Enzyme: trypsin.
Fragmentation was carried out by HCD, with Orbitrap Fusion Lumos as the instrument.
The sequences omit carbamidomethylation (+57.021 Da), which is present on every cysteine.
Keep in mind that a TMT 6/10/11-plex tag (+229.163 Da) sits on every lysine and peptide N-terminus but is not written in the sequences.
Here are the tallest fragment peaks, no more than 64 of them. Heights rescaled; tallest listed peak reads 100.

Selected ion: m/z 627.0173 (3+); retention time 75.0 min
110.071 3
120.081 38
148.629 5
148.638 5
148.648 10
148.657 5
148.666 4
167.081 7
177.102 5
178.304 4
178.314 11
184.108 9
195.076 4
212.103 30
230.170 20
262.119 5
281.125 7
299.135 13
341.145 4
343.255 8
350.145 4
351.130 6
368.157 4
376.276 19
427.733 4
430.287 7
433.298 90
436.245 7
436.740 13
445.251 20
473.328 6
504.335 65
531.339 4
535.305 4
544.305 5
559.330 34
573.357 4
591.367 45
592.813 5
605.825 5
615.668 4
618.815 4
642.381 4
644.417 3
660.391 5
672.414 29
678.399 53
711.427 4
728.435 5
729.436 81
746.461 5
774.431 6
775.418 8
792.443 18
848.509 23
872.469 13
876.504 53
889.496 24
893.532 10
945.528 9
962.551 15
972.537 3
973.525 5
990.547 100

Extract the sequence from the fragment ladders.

The precursor sits at m/z 627.0173 with charge 3+, so the neutral mass is 1878.030 Da.

y ladder (C-terminus first), start = water + proton (19.018):
y1 376.276: +357.258 = K(+229.16)
y2 433.298: +57.022 = G
y3 504.335: +71.037 = A
y4 591.367: +87.032 = S
y5 678.399: +87.032 = S
y6 792.443: +114.044 = N
y7 889.496: +97.053 = P
Interval from the last y ion to the full peptide (MH+): 989.54 = a gap, left open

Series: b; read from: N-terminus; start: a proton (1.007):
b1 343.255: +342.248 = L/I with the terminal +229.16
b2 430.287: +87.032 = S
b3 559.330: +129.043 = E
b4 672.414: +113.084 = L/I
b5 729.436: +57.022 = G
b6 876.504: +147.068 = F
b7 990.547: +114.043 = N

The matched peptide reads LSELGFNPNSSAGK and has a calculated mass of 1878.025 Da. These steps cannot tell L from I.

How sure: 99%
Annotated peaks:
120.081  imm F
184.108  NP-CO internal
212.103  NP internal
230.170  tag ion
262.119  FN internal
281.125  PNS-H2O internal
299.135  PNS internal
343.255  b1
376.276  y1
430.287  b2
433.298  y2
436.245  y7-H2O 2+
436.740  y7-NH3 2+
445.251  y7 2+
504.335  y3
531.339  a3
559.330  b3
573.357  y4-H2O
591.367  y4
644.417  a4
660.391  y5-H2O
672.414  b4
678.399  y5
711.427  b5-H2O
729.436  b5
774.431  y6-H2O
775.418  y6-NH3
792.443  y6
848.509  a6
872.469  y7-NH3
876.504  b6
889.496  y7
962.551  a7
972.537  b7-H2O
973.525  b7-NH3
990.547  b7